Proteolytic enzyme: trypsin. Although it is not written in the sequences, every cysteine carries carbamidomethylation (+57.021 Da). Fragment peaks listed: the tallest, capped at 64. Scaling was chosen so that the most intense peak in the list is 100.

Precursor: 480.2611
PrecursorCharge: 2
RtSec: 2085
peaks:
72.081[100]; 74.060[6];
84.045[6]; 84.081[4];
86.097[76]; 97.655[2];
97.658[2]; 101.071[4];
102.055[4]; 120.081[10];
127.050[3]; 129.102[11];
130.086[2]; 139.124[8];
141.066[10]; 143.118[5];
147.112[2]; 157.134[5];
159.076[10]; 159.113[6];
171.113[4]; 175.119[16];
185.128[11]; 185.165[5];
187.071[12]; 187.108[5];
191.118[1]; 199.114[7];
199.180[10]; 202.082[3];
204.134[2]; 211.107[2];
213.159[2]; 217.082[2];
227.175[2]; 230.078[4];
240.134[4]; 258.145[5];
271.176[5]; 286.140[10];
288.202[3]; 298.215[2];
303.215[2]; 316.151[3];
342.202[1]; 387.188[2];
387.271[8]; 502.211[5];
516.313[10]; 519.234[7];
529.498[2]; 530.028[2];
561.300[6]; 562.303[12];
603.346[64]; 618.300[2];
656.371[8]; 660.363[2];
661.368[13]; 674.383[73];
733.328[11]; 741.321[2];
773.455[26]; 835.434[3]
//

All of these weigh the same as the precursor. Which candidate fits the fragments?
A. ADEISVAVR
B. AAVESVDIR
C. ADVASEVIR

The answer is C. Series b and y, matched ions: 3 for A, 2 for B and 9 for C.

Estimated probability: 0.99
Peak identities: immonium V (72.081) | immonium E-H2O (84.045) | immonium L/I (86.097) | immonium E (102.055) | internal-VA-CO (143.118) | a_2 (159.076) | internal-VA (171.113) | y_1 (175.119) | internal-VI-CO (185.165) | b_2 (187.071) | internal-VI (213.159) | internal-SE (217.082) | a_3 (258.145) | y_2-NH3 (271.176) | b_3 (286.140) | y_2 (288.202) | internal-SEV (316.151) | internal-EVI (342.202) | internal-VASE (387.188) | y_3 (387.271) | y_4 (516.313) | y_5 (603.346) | y_6-H2O (656.371) | y_6 (674.383) | y_7 (773.455)